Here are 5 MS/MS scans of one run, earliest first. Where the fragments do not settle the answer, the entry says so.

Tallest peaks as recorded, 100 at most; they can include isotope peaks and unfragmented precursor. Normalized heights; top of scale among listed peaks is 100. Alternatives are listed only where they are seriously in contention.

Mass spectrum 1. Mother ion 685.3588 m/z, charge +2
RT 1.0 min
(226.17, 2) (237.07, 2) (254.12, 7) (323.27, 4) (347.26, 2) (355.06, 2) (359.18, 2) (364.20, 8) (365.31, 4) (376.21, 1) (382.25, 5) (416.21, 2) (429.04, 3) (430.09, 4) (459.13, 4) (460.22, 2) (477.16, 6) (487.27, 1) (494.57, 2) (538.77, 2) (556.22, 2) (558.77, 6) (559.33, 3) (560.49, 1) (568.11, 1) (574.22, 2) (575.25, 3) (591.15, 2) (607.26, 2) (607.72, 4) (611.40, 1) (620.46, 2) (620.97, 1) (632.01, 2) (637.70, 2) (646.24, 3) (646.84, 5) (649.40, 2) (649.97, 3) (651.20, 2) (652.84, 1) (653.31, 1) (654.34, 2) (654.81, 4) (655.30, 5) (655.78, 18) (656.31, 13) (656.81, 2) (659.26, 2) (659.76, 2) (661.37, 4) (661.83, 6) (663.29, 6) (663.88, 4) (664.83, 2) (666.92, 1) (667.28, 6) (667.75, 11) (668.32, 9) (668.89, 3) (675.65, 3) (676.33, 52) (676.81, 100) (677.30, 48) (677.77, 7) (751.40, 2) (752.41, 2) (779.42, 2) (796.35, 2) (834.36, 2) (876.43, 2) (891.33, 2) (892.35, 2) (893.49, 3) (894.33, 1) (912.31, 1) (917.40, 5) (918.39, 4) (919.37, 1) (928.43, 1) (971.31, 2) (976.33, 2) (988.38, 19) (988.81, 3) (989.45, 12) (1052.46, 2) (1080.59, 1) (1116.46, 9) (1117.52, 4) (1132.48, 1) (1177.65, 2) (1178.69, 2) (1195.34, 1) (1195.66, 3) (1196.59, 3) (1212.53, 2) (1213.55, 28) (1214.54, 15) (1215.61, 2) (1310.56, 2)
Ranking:
- RPKPGGWNTGGSR: 99%
Fragment assignments:
477.16	y5
988.38	y10
1116.46	y11
558.77	y11^2
1213.55	y12
607.26	y12^2
254.12	b2
382.25	b3
893.49	b8
459.13	y5-H2O
237.07	b2-NH3
364.20	b3-H2O
575.25	b6-H2O
226.17	a2
751.40	a7
676.33	precursor-H2O^2
894.33	b8+i
1117.52	y11+i
1214.54	y12+i

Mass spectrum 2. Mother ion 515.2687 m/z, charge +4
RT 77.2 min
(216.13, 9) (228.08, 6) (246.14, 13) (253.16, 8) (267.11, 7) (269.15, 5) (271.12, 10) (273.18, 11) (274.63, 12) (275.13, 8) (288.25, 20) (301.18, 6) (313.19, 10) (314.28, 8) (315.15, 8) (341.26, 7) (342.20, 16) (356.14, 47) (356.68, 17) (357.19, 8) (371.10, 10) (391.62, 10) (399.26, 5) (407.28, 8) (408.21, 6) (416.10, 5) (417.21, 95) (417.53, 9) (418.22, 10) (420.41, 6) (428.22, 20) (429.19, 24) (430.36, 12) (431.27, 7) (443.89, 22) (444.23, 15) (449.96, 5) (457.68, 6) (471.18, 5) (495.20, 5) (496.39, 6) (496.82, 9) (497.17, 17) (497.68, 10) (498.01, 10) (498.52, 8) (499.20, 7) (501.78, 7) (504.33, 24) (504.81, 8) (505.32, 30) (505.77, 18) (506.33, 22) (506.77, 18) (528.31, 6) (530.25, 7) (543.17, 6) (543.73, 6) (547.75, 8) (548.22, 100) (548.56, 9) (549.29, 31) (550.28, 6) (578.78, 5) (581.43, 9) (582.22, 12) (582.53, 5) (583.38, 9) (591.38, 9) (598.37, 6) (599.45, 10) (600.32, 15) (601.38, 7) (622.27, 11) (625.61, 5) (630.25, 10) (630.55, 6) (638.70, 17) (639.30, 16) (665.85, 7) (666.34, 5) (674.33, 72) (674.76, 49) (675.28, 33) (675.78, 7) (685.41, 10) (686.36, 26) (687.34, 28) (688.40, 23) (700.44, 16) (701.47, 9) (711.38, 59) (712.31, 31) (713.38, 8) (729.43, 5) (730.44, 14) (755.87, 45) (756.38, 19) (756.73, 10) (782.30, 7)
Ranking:
- GKATLTVDKSSSTAYMELR: 98%
Fragment assignments:
288.25	y2
417.21	y3
548.22	y4
711.38	y5
356.14	y5^2
782.30	y6
471.18	b5
674.33	b14^2
755.87	b15^2
399.26	y3-H2O
712.31	y5+i

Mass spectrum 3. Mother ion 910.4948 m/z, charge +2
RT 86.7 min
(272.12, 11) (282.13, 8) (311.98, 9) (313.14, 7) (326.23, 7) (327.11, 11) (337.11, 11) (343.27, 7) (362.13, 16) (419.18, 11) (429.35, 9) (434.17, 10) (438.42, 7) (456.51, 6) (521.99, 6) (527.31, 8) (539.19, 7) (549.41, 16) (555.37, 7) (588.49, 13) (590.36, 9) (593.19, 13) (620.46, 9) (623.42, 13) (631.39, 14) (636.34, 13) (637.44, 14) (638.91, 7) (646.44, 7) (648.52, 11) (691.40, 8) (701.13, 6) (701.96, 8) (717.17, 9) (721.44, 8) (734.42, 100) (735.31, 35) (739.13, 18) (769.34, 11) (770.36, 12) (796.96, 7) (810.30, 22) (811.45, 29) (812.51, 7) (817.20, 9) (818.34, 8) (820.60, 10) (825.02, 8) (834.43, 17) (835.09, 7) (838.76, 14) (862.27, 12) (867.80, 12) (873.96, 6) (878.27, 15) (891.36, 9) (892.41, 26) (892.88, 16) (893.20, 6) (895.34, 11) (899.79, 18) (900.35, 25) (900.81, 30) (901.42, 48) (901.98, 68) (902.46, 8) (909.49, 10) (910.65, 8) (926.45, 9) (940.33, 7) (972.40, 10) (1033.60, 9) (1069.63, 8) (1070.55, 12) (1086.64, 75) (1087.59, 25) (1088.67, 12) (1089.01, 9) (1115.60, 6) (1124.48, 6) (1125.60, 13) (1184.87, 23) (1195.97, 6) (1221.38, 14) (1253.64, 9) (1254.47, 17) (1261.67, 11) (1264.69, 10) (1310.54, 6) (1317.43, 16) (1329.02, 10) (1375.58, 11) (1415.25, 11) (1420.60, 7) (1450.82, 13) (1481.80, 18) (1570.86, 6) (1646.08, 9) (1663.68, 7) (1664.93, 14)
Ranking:
- RWIYDTSKLASGVPAR: 99%
Fragment assignments:
770.36	y8
1086.64	y11
456.51	b3
734.42	b5
1069.63	y11-NH3
438.42	b3-H2O
1033.60	b8-NH3
901.42	precursor-H2O^2
735.31	b5+i
1087.59	y11+i

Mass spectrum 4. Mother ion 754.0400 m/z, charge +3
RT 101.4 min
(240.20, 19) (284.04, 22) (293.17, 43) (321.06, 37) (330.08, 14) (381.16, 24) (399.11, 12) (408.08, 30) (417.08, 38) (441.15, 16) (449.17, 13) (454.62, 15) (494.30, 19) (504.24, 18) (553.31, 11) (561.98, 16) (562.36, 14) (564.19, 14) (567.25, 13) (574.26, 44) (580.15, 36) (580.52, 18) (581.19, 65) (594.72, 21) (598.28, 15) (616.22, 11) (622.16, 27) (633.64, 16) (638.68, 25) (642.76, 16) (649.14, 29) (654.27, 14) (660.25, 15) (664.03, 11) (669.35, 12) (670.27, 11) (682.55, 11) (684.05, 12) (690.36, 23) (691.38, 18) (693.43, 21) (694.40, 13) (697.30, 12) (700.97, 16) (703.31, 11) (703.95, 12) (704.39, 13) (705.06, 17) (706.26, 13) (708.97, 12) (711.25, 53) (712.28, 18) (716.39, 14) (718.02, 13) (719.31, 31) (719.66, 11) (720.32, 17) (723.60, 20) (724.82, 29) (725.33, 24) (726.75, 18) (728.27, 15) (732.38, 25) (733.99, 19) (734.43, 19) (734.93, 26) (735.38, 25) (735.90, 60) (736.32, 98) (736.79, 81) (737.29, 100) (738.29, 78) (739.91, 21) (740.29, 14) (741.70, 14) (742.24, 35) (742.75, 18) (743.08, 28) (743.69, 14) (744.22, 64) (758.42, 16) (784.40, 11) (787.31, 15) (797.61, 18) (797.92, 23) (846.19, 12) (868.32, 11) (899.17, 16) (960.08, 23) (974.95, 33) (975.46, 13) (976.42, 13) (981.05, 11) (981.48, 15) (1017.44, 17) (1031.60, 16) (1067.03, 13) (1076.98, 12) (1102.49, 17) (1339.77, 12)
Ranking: no peptide assigned

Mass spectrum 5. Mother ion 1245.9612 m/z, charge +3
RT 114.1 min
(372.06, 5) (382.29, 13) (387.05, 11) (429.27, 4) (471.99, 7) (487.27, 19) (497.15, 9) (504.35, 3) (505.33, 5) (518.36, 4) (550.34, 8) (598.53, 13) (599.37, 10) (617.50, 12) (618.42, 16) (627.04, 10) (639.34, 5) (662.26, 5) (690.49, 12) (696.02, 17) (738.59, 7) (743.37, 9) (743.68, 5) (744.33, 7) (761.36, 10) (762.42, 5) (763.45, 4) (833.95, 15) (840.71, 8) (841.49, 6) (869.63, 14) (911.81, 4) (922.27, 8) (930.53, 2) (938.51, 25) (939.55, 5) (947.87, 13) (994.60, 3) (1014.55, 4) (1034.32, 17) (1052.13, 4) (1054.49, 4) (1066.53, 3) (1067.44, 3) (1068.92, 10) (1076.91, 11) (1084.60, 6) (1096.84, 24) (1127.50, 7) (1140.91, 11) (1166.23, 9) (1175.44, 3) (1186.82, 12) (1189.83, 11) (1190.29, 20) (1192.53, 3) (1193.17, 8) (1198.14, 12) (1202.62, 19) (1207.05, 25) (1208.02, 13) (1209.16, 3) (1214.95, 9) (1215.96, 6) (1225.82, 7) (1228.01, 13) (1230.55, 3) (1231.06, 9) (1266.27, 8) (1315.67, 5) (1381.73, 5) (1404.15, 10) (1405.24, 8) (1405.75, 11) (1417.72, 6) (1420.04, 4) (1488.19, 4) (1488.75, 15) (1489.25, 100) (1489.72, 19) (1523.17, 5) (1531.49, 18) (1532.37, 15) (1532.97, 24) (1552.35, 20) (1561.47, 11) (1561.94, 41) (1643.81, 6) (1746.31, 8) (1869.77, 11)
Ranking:
- DVFAALGSPAPATGASGQASELAPSTADSAVPPAPAKTEK: 90%
Fragment assignments:
505.33	y4
938.51	y9
598.53	y12^2
1381.73	y14
833.95	y17^2
869.63	y18^2
1034.32	y21^2
1404.15	y30^2
1488.75	y32^2
504.35	b5
617.50	b6
761.36	b8
1127.50	b25^2
487.27	y4-H2O
743.37	b8-H2O
762.42	b8+i
939.55	y9+i

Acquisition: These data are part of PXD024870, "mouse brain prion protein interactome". The sample under study is from Mus musculus. The study maps proteins near the prion protein (PrP) in adult mouse brain by formaldehyde perfusion crosslinking and co-immunoprecipitation with the PrP-specific antibody D18. Wild-type brain immunoprecipitates (three biological replicates) are compared to immunoprecipitates from Prnp knockout brains, which serve as negative controls. Experimental condition: material: brain; genotype: wild type; treatment: formaldehyde perfusion crosslinking; extract: PrP co-immunoprecipitate (D18 antibody). The sample was digested using trypsin. Tandem mass spectra were obtained on Orbitrap Fusion ETD by means of CID fragmentation. Expect fragment mass errors of up to 0.5 m/z.